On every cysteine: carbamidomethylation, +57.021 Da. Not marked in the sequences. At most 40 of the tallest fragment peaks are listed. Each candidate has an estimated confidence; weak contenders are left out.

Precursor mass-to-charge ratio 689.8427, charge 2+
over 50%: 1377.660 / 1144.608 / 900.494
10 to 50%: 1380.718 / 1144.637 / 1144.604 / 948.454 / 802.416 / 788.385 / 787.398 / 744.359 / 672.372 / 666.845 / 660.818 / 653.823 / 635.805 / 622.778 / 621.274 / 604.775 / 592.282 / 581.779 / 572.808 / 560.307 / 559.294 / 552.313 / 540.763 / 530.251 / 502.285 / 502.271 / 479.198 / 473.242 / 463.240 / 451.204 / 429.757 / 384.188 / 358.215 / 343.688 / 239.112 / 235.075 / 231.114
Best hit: SM[Oxidation]PFIDLGAQQR
Confidence in the match: 0.99
Modified residues: oxidation on M2
Bond coverage: 7 of 11
From protein: 3-amino-5-hydroxybenzoic acid synthase family (CCNA_03726, A0A0H3CCY7)
Neutral mass: 1377.671 Da
Order not fixed by the main ion series: S1-M2, P3-F4, Q10-R12
Peak identities: 502.271 is y4, 559.294 is y5, 672.372 is y6, 787.398 is y7, 900.494 is y8, 1144.608 is y10, 572.808 is y10²⁺, 235.075 is b2, 479.198 is b4, 592.282 is b5, 948.454 is b9, 358.215 is int(PFI), 473.242 is int(PFID)

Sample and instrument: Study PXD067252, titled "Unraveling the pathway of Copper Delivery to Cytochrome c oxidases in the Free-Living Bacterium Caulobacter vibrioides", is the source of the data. The sample material stems from Caulobacter vibrioides NA1000. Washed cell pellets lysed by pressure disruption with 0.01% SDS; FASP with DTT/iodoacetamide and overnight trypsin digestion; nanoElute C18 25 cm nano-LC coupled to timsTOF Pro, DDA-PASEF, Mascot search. Proteins were digested with trypsin. Mass spectrometer used: timsTOF Pro.